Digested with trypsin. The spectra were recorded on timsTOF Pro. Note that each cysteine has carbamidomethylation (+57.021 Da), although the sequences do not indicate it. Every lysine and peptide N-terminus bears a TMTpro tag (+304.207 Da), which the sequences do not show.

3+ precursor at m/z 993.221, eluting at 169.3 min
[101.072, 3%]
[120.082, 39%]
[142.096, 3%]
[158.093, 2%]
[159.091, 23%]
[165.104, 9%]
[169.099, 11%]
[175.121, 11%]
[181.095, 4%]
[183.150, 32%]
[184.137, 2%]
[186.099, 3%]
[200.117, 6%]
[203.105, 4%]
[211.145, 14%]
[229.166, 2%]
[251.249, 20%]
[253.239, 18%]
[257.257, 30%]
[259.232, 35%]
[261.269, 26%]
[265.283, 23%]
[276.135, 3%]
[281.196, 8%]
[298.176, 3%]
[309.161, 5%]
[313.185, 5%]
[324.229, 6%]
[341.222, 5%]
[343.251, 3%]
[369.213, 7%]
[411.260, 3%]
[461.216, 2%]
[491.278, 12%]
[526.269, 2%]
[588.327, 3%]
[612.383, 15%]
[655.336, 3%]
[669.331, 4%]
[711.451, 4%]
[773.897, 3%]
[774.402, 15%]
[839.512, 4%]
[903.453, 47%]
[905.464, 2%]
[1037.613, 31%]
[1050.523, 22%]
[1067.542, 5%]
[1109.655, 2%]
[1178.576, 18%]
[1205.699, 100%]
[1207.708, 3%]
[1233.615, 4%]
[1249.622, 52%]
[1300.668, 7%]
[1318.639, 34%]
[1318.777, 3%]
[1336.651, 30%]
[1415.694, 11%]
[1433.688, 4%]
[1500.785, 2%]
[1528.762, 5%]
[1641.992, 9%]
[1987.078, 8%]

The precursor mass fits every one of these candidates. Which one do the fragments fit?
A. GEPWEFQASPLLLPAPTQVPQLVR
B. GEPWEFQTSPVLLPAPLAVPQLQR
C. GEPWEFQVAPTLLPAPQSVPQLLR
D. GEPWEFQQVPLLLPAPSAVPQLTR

Choose A, GEPWEFQASPLLLPAPTQVPQLVR.

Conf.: 0.99
Explained peaks: Q immonium at 101.072; F immonium at 120.082; y1-NH3 at 158.093; W immonium at 159.091; internal PA at 169.099; y1 at 175.121; internal PL-CO at 183.150; internal PL at 211.145; internal FQ at 276.135; y5-NH3 2+ at 298.176; internal PLL at 324.229; internal ASPL at 369.213; internal SPLL at 411.260; b2 at 491.278; b3 at 588.327; y5 at 612.383; y6 at 711.451; b4 at 774.402; y7 at 839.512; b5 at 903.453; y9 at 1037.613; b6 at 1050.523; b7 at 1178.576; y11 at 1205.699; b8 at 1249.622; b9-H2O at 1318.639; y12 at 1318.777; b9 at 1336.651; b10-H2O at 1415.694; b10 at 1433.688; b11-H2O at 1528.762; y15 at 1641.992